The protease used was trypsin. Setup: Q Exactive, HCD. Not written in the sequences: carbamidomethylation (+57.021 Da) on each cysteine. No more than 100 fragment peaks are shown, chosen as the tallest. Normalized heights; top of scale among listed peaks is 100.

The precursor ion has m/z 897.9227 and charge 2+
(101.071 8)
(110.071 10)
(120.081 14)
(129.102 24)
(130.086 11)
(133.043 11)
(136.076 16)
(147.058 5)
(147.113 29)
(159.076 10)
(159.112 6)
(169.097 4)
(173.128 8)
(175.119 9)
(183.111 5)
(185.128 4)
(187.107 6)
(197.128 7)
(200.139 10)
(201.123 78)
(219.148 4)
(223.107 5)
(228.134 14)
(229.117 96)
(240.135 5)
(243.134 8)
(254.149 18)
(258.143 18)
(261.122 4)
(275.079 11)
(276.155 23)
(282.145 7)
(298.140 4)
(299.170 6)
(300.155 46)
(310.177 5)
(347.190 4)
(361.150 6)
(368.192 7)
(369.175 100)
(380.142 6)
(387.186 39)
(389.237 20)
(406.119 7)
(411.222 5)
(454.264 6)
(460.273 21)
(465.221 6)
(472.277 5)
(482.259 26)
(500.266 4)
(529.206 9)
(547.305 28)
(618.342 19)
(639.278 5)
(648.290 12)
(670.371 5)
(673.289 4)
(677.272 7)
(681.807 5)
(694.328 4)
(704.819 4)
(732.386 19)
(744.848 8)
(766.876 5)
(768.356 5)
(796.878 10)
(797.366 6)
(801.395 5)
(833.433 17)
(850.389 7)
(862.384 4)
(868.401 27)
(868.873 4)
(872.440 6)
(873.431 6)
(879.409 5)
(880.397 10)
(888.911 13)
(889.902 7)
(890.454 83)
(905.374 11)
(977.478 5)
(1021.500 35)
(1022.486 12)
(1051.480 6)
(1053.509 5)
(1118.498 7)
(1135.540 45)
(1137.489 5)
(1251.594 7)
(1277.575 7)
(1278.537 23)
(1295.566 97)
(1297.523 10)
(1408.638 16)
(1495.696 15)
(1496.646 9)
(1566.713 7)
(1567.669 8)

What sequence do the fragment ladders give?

Neutral mass 1793.831 Da (precursor m/z 897.9227, 2+).

y-ion series, C-terminus onward, starting at 19.018 (water plus a proton):
y1 147.113: +128.095 = K
y2 276.155: +129.042 = E
y3 389.237: +113.082 = L/I
y4 460.273: +71.036 = A
y5 547.305: +87.032 = S
y6 618.342: +71.037 = A
y7 732.386: +114.044 = N
y8 833.433: +101.047 = T
y9 890.454: +57.021 = G
y10 1021.500: +131.046 = M
y11 1135.540: +114.040 = N
y12 1295.566: +160.026 = C(+57.02)
y13 1408.638: +113.072 = L/I
y15 1566.713: +158.075 = a mass that would fit A + S, or G + T
From the end of the y ladder to the whole peptide (MH+): 228.13 = a mass that would fit D + L/I, or E + V

The b ions, taken from the N-terminus, build up from a proton (1.007):
b2 229.117: +228.110 = a mass that would fit D + L/I, or E + V, or M + P
b3 300.155: +71.038 = A
b4 387.186: +87.031 = S
b5 500.266: +113.080 = L/I
b ion 905.374: +405.108 = a gap that this step does not resolve

Putting the steps together: (228.110 Da)ASLCNMGTNASALEK. This is not a full sequence. L is written for L/I.

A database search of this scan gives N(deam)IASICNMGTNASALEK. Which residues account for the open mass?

228.110: N(deam)I, 228.111 by calculation
Whole peptide: calculated 1793.829 Da, measured 1793.831.

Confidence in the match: firm, 98%
Assigned peaks: 129.102 -> y1-H2O; 130.086 -> y1-NH3; 133.043 -> imm C(cam); 147.113 -> y1; 159.076 -> AS internal; 185.128 -> IA internal; 201.123 -> a2; 229.117 -> b2; 243.134 -> LE internal; 258.143 -> y2-H2O; 275.079 -> CN internal; 276.155 -> y2; 282.145 -> b3-H2O; 300.155 -> b3; 361.150 -> SIC internal; 369.175 -> b4-H2O; 387.186 -> b4; 389.237 -> y3; 406.119 -> CNM internal; 460.273 -> y4; 472.277 -> a5; 482.259 -> b5-H2O; 500.266 -> b5; 547.305 -> y5; 618.342 -> y6; 639.278 -> y12-H2O 2+; 648.290 -> y12 2+; 704.819 -> y13 2+; 732.386 -> y7; 833.433 -> y8; 872.440 -> y9-H2O; 873.431 -> y9-NH3; 888.911 -> p-H2O 2+; 890.454 -> y9; 905.374 -> b8; 1021.500 -> y10; 1118.498 -> y11-NH3; 1135.540 -> y11; 1277.575 -> y12-H2O; 1278.537 -> y12-NH3; 1295.566 -> y12; 1408.638 -> y13; 1495.696 -> y14; 1566.713 -> y15